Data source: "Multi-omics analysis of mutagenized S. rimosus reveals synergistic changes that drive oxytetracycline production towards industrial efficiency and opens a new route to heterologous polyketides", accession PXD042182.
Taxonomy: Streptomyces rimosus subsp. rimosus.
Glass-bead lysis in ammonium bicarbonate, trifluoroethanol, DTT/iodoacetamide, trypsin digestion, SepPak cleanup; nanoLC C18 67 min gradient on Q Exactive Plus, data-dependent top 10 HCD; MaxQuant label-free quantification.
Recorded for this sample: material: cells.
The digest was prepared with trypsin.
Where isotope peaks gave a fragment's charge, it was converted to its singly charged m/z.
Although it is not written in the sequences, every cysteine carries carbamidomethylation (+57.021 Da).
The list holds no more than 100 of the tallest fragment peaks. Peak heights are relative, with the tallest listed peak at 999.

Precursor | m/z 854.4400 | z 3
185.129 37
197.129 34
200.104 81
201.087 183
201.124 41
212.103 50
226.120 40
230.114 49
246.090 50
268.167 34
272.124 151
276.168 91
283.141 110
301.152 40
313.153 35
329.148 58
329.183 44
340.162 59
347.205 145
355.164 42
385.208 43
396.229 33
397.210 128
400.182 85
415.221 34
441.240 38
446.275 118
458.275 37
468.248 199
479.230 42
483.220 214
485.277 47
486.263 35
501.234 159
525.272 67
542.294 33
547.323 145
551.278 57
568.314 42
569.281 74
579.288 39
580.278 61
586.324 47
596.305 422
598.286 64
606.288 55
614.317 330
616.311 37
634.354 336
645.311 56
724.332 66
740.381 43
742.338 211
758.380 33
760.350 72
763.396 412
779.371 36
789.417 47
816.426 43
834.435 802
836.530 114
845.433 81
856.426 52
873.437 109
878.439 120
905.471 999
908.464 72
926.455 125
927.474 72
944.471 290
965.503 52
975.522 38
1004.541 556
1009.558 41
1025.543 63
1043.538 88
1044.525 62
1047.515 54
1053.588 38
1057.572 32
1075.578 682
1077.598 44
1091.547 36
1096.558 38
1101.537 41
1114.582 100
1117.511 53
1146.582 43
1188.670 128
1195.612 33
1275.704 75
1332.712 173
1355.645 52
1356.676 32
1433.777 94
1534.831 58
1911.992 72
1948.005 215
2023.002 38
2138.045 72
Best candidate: AEAQTIPAGSTTTGSIAVAAESTVATR
How sure: 99%
PTMs: none
Chemical formula: C106H181N31O42
Theoretical neutral mass: 2560.2980 Da
Precursor mass error: +0.1 ppm
Explained intensity: 66%
Bonds covered: 21 of 26
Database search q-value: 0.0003
Neutral mass: 2560.298 Da
Stretches of unproven order: A1-E2, P7-S10, T26-R27
Interpreted peaks: y9 at 905.471, y8 at 834.435, y11 at 1075.578, y10 at 1004.541, b6-H2O at 596.305, y7 at 763.396, y6 at 634.354, b6 at 614.317, y21 at 1948.005, b5-H2O at 483.220, b2 at 201.087, y14 at 1332.712, b5 at 501.234, b3 at 272.124, y3 at 347.205, y5 at 547.323, y12 at 1188.670, b10 at 926.455, y4 at 446.275, internal-AQT-H2O at 283.141, y15 at 1433.777, y2 at 276.168, b4 at 400.182, internal-AQ at 200.104, y13 at 1275.704, internal-EAQ at 329.148, y16 at 1534.831, y21-H2O 2+ at 965.503, b15-H2O at 1355.645, internal-QT-H2O at 212.103, internal-QT at 230.114, y12-NH3 2+ at 586.324, internal-GSIA at 329.183, y8-H2O at 816.426, internal-SI at 201.124, internal-AQT at 301.152, internal-PAG at 226.120, internal-IA at 185.129, internal-PAGS at 313.153, y11-H2O at 1057.572